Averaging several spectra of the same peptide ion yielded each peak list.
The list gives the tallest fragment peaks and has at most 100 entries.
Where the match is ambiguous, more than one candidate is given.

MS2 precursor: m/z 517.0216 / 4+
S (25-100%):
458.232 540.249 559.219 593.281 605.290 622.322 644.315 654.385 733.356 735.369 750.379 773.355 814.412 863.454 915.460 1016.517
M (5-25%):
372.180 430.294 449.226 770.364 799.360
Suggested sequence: KQDLHQLWTTC[Carbamidomethyl]SHLVAK [confident, 99%]
Modifications: carbamidomethylation on C11
Formula: C91H145N27O26S
Theoretical neutral mass: 2064.0575 Da
Stretches of unproven order: K1-D3, L4-H5, S12-H13, L14-K17
Ion assignments: [(372.180, "b3"), (430.294, "y4"), (449.226, "y8-18^2+"), (458.232, "y8^2+"), (593.281, "y10-17^2+"), (605.290, "b5-17"), (622.322, "b5"), (654.385, "y6"), (733.356, "b6-17"), (750.379, "b6"), (814.412, "y7"), (863.454, "b7"), (915.460, "y8"), (1016.517, "y9")]

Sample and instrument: The specimen is from Zea mays. Fragmentation method: CID.